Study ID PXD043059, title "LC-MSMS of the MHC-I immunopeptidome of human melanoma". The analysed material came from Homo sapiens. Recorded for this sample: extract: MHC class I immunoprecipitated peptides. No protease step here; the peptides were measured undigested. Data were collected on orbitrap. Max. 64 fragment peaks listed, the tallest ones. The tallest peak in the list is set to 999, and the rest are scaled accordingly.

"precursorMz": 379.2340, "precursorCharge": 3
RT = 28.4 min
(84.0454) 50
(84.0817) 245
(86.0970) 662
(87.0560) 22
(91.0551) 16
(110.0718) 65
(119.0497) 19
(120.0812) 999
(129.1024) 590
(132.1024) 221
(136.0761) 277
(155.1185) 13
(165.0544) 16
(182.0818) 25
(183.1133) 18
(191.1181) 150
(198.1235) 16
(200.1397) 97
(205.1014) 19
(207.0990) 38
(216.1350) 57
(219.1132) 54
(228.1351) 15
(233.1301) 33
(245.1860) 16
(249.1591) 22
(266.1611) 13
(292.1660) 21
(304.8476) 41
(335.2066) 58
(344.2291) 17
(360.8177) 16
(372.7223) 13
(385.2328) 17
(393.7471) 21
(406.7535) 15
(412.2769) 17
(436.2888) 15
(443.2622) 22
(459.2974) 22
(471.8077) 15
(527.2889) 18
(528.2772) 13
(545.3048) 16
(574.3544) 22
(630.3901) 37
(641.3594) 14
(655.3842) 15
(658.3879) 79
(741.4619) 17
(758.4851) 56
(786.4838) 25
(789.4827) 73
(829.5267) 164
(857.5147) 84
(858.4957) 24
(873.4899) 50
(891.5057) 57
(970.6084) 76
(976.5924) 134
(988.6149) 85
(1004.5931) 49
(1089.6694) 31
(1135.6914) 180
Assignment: FAKSKSKNIL
Confidence: almost certain
Lower-ranked matches: none
Modified residues: none
Error: +3.6 ppm
Explained intensity: 62%
Source protein: Large ribosomal subunit protein bL33m (MRPL33, O75394)
Species: Homo sapiens
Observed mass: 1134.680 Da
Residues the ladder does not order: S4-K5, S6-N8
Assignments: 132.1024 (y1), 245.1860 (y2), 574.3544 (y5), 789.4827 (y7), 459.2974 (y8^2+), 988.6149 (y9), 219.1132 (b2), 891.5057 (b8), 1004.5931 (b9), 970.6084 (y9-H2O), 545.3048 (b5-NH3), 873.4899 (b8-H2O), 191.1181 (a2), 976.5924 (a9), 1135.6914 (precursor), 198.1235 (KS-H2O internal), 200.1397 (AK internal), 216.1350 (KS internal), 228.1351 (NI internal), 344.2291 (KSK internal), 443.2622 (SKNI internal), 84.0817 (imm. K-NH3), 86.0970 (imm. L/I), 87.0560 (imm. N), 120.0812 (imm. F)